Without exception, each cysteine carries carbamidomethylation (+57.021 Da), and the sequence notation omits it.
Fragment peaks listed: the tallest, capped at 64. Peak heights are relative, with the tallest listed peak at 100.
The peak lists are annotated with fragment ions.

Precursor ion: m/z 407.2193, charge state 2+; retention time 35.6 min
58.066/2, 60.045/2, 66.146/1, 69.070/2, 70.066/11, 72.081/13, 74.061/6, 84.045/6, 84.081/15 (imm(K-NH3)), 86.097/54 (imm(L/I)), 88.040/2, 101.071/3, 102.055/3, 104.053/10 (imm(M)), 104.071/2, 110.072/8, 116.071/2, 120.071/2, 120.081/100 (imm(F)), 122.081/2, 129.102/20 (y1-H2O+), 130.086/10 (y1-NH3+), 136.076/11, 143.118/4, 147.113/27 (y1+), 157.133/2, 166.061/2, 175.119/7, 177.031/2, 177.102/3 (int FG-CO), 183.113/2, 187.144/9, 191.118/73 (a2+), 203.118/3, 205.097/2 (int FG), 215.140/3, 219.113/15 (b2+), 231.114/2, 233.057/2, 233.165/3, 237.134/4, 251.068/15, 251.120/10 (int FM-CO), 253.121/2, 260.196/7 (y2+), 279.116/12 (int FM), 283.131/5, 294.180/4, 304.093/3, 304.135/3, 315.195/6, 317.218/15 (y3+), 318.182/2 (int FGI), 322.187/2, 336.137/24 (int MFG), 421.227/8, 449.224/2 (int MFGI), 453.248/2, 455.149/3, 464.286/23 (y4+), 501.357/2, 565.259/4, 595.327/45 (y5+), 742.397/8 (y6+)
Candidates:
#1 AFMFGIK, high, 99%
Molecular formula: C40H60N8O8S
Precursor error: -1.8 ppm
Explained intensity: 73%
Bonds covered: 6 of 6
Neutral mass: 812.424 Da
Residues the ladder does not order: none

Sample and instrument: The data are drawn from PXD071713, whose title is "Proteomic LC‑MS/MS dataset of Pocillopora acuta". Sample organism: Pocillopora acuta. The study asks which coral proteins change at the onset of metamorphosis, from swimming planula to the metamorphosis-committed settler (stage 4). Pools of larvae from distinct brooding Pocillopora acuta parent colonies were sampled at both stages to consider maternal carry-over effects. Experimental condition: material: whole larvae (pool of 10); time: stage 4 settler. Protein cleavage by trypsin. Fragment spectra were generated by HCD and measured on Q Exactive HF.